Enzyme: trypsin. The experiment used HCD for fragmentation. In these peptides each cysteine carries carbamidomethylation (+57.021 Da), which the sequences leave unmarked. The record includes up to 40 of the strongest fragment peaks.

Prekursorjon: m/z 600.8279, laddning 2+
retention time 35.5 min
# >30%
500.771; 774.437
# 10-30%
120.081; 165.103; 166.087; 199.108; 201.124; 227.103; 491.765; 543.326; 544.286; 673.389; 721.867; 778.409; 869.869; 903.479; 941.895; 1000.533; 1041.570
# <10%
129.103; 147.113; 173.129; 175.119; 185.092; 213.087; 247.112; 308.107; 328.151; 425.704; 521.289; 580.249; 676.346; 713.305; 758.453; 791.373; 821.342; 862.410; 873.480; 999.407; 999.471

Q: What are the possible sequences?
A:
1. ISPETGEIQVK (99%)

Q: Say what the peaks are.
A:
129.103 → y1-H2O
147.113 → y1
173.129 → a2
185.092 → int. SP
199.108 → int. PE-CO
201.124 → b2
227.103 → int. PE
328.151 → int. PET
491.765 → y9-H2O^2+
500.771 → y9^2+
544.286 → y10^2+
673.389 → y6
774.437 → y7
903.479 → y8
1000.533 → y9

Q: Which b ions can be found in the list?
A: b2.

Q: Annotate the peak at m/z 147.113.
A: m/z 147.113 = y1; the last residue (K), charge 1+.